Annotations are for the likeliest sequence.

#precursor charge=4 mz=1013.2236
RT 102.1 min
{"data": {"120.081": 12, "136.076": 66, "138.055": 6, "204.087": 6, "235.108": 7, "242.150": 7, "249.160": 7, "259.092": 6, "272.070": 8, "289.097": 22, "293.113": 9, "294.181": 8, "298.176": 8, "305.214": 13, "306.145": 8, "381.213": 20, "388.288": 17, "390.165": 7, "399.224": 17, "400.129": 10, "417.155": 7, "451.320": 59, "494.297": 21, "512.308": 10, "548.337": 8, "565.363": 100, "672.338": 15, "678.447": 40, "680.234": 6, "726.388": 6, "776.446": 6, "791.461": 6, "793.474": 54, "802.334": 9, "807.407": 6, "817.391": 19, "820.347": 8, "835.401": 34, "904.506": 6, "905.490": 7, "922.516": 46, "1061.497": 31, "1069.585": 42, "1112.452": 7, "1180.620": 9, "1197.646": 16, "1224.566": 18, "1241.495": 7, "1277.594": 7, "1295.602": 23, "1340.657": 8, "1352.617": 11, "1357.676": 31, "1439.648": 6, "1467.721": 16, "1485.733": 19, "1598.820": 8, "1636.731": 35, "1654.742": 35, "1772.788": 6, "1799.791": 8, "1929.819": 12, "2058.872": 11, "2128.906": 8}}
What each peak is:
451.320  y1+ +K[+304.2071]
565.363  y2+ +N
678.447  y3+ +L
793.474  y4+ +D
922.516  y5+ +E
1069.585  y6+ +F
1197.646  y7+ +Q
1357.676  y8+ +C[+57.0215]
1485.733  y9+ +Q
1598.820  y10+ +I
298.176  b3+ +SPL
399.224  b4+ +T
512.308  b5+ +I
672.338  b6+ +C[+57.0215]
835.401  b7+ +Y
1061.497  b9+ +PE
1224.566  b10+ +Y
1295.602  b11+ +A
1352.617  b12+ +G
1439.648  b13+ +S
1654.742  b15+ +NT
548.337  y2-NH3+
776.446  y4-NH3+
904.506  y5-H2O+
905.490  y5-NH3+
1180.620  y7-NH3+
1340.657  y8-NH3+
1467.721  y9-H2O+
381.213  b4-H2O+
494.297  b5-H2O+
817.391  b7-H2O+
1277.594  b11-H2O+
1636.731  b15-H2O+
1799.791  b16-H2O+
1929.819  b17-NH3+
2058.872  b18-NH3+
2128.906  b19-H2O+
807.407  a7+
235.108  internal-YA
242.150  internal-IQ
259.092  internal-EE
289.097  internal-QC[+57.0215]
293.113  internal-EY
306.145  internal-AAY
390.165  internal-YPE
417.155  internal-QC[+57.0215]Q
120.081  imm F
136.076  imm Y
305.214  cleaved tag
Shortlist:
#1 SPLTIC[+57.0215]YPEYAGSNTYEEAAAYIQC[+57.0215]QFEDLNK[+304.2071] [99%]
Elemental formula: C173[13C]7H266N40[15N]2O60S2
Theoretical neutral mass: 4048.8671 Da
Bond coverage: 21 of 31
Residues the ladder does not order: S1-L3, P8-E9, N14-T15, Y16-Y22

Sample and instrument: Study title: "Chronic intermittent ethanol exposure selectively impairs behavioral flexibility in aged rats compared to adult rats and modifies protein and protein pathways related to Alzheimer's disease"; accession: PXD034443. Sample organism: Rattus norvegicus. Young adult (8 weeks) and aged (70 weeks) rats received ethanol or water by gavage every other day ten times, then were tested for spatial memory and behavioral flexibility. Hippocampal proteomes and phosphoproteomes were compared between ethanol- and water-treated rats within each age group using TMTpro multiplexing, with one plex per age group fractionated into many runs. For digestion, trypsin was used. Acquisition was done on Q Exactive HF.